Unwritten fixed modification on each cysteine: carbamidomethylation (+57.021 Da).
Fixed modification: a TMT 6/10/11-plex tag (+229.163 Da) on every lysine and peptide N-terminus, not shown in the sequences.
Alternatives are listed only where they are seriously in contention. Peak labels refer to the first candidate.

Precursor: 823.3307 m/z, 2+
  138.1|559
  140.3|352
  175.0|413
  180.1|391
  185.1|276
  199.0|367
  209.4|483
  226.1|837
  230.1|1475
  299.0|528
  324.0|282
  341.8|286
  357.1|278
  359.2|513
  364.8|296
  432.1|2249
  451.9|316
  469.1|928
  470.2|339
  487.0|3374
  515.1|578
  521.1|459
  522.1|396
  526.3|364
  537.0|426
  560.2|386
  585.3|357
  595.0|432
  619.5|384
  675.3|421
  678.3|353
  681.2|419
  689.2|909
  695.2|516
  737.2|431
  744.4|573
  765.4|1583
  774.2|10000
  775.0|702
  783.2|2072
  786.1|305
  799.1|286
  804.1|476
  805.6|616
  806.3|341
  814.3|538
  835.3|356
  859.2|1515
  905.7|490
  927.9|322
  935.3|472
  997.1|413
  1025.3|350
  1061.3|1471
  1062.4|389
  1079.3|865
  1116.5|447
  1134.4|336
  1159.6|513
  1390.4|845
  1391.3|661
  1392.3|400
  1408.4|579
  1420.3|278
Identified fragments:
* 175.0 = y1
* 359.2 = y3
* 432.1 = b2
* 469.1 = y4-H2O
* 487.0 = y4
* 560.2 = b3
* 675.3 = b4
* 689.2 = y6
* 774.2 = precursor-H3PO4++
* 859.2 = b6-H3PO4
* 1061.3 = b8-H3PO4
* 1062.4 = b8-H3PO4 iso1
* 1116.5 = y10-H3PO4
Sequences that fit:
- SDQDS[Phospho]DSDQPSR, probability 0.99
Mods: phosphorylation on S5
Formula: C57[13C]4H98N18[15N]O32P
Calculated mass: 1644.6467 Da
Mass error: +0.1 ppm
Backbone bonds with an ion: 7 of 11
Protein match: RNA polymerase-associated protein CTR9 homolog (CTR9, Q6PD62)
Position in protein: 1081-1092
Protein's organism: Homo sapiens
Residues the ladder does not order: S1-D2, S5-D6, S7-D8, P10-S11

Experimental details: Species of origin: Homo sapiens. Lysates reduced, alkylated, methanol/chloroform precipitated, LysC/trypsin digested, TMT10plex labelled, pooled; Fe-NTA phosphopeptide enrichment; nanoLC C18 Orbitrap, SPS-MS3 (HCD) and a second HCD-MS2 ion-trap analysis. The sample: material: liver biopsy; clinical group: chronic hepatitis C virus infection; treatment: before and after direct-acting antiviral therapy mixed in TMT plex. Recorded on Orbitrap Fusion. The fragment scans are low resolution (about ±0.5 m/z).